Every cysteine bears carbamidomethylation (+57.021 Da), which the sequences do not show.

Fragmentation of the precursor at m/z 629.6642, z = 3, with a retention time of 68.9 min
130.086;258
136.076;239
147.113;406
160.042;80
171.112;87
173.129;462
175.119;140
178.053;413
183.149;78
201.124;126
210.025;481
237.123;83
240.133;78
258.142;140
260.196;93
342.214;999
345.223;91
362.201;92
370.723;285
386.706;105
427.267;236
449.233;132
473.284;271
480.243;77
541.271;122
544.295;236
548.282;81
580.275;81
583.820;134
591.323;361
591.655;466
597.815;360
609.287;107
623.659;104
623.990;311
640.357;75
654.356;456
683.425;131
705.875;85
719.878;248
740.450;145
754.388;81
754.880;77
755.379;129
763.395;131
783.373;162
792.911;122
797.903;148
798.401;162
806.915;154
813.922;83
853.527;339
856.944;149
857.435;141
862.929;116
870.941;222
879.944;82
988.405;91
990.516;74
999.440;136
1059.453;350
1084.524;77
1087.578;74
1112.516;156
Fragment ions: y1-NH3 (130.086); y1 (147.113); y2-NH3 (258.142); y3 (362.201); y4 (449.233); b10++ (541.271); y10++ (544.295); y5 (580.275); y16+++ (591.323); y16+++ isotope (591.655); b11++ (597.815); precursor-H2O+++ (623.659); precursor-NH3+++ (623.990); b12++ (654.356); b13++ (719.878); b14-H2O++ (754.388); b14-NH3++ (754.880); b14-NH3++ isotope (755.379); b14++ (763.395); b7-NH3 (783.373); b15-H2O++ (797.903); b15-NH3++ (798.401); b15++ (806.915); b16++ (870.941); y9 (990.516); y10 (1087.578)
Likeliest peptide: DGRRESVPPSIIMSSQK
Est. probability: 99%
PTMs: none
Molecular formula: C78H135N25O27S
Calculated monoisotopic mass: 1885.9680 Da
Precursor error: +1.5 ppm
Explained intensity: 42%
Bonds covered: 10 of 16
Species: Homo sapiens
Measured neutral mass: 1885.971 Da

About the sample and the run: The study's record names Homo sapiens and Mus musculus. Proteolysis was carried out with trypsin. Instrument: Q Exactive.